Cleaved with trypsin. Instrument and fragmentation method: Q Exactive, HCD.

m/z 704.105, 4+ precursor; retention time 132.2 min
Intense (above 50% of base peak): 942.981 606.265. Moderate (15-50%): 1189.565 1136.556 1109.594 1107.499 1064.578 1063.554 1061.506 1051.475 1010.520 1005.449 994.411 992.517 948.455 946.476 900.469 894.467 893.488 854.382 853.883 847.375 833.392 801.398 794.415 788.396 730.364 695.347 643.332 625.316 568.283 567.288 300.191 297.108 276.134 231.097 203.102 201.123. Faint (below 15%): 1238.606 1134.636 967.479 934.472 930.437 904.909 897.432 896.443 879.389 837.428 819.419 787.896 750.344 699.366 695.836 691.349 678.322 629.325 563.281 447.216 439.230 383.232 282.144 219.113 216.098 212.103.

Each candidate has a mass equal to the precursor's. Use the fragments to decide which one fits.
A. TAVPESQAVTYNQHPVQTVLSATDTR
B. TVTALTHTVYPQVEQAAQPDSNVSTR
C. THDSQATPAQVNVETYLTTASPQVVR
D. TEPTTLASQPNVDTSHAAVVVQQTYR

Candidate D. Tally of matched b and y ions: 2 for A, 1 for B, 1 for C and 15 for D.

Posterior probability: 0.99
Assigned peaks: y3 = 439.230, y4 = 567.288, y5 = 695.347, y6 = 794.415, y7 = 893.488, y10 = 1134.636, y14++ = 787.896, y15++ = 837.428, y16++ = 894.467, y17++ = 942.981, b2 = 231.097, b6 = 643.332, b8 = 801.398, b20++ = 1010.520, b24++ = 1238.606, y5-NH3 = 678.322, y17-NH3++ = 934.472, b6-H2O = 625.316, a2 = 203.102, y14++ isotope = 788.396